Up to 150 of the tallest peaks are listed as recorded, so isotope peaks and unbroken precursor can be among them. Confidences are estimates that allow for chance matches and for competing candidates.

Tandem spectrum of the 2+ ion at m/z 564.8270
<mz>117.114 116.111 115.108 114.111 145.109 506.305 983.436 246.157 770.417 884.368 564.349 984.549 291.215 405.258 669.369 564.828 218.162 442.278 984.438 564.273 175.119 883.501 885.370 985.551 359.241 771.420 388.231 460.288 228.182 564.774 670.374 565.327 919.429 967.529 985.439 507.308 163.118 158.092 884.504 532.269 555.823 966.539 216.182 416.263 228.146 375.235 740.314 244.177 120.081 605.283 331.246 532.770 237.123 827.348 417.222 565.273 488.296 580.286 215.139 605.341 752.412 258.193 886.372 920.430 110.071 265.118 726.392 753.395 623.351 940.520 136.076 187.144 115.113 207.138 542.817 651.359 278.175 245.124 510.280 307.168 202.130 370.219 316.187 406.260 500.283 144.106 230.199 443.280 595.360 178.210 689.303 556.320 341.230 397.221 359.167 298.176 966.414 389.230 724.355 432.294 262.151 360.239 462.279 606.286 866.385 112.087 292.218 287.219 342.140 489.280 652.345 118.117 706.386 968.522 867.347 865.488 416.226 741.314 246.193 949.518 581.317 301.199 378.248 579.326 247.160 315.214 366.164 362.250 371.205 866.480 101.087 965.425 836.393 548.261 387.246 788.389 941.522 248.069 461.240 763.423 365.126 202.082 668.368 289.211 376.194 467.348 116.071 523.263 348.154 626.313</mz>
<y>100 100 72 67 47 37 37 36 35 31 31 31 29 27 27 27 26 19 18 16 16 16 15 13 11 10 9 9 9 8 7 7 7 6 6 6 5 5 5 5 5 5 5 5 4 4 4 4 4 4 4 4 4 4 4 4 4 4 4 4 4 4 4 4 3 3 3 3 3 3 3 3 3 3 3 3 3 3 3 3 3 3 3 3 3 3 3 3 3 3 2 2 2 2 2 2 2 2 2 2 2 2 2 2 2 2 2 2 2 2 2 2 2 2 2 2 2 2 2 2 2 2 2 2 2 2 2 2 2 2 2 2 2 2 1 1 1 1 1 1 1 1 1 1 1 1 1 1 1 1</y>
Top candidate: [+144.1021]-TITYTNK[+144.1021] [confident, 99%]
Elemental formula: C45[13C]6H85N11[15N]2O15; Calculated monoisotopic mass: 1127.6430 Da; Error: -3.2 ppm; Intensity explained: 64%; Source protein: Bestrophin-1 (Best1, O88870); Position in protein: 2-8; Species: Mus musculus; Precursor neutral mass: 1127.639 Da
Matched peaks: 291.215 [y1], 405.258 [y2], 506.305 [y3], 669.369 [y4], 770.417 [y5], 883.501 [y6], 246.157 [b1], 359.241 [b2], 460.288 [b3], 623.351 [b4], 387.246 [y2-H2O], 388.231 [y2-NH3], 488.296 [y3-H2O], 489.280 [y3-NH3], 651.359 [y4-H2O], 652.345 [y4-NH3], 752.412 [y5-H2O], 753.395 [y5-NH3], 865.488 [y6-H2O], 866.480 [y6-NH3], 341.230 [b2-H2O], 442.278 [b3-H2O], 605.341 [b4-H2O], 706.386 [b5-H2O], 218.162 [a1], 331.246 [a2], 432.294 [a3], 595.360 [a4], 555.823 [precursor-H2O 2+], 564.828 [precursor 2+], 187.144 [internal IT-CO], 215.139 [internal IT], 237.123 [internal TY-CO], 265.118 [internal TY], 348.154 [internal TYT-H2O], 366.164 [internal TYT], 136.076 [Y immonium], 145.109 [cleaved tag], 114.111 [reporter ion], 115.108 [reporter ion], 115.113 [reporter ion], 116.111 [reporter ion], 117.114 [reporter ion], 118.117 [reporter ion isotope], 247.160 [b1 isotope], 292.218 [y1 isotope], 406.260 [y2 isotope], 443.280 [b3-H2O isotope], 507.308 [y3 isotope], 556.320 [precursor-H2O 2+ isotope], 565.327 [precursor 2+ isotope], 670.374 [y4 isotope], 771.420 [y5 isotope], 884.504 [y6 isotope]

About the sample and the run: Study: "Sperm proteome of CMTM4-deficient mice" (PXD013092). Sampled organism(s): Mus musculus. Recorded for this sample: material: sperm; itraq mix: Cmtm4 knockout and wild type. The sample was digested using trypsin. Instrument = Q Exactive.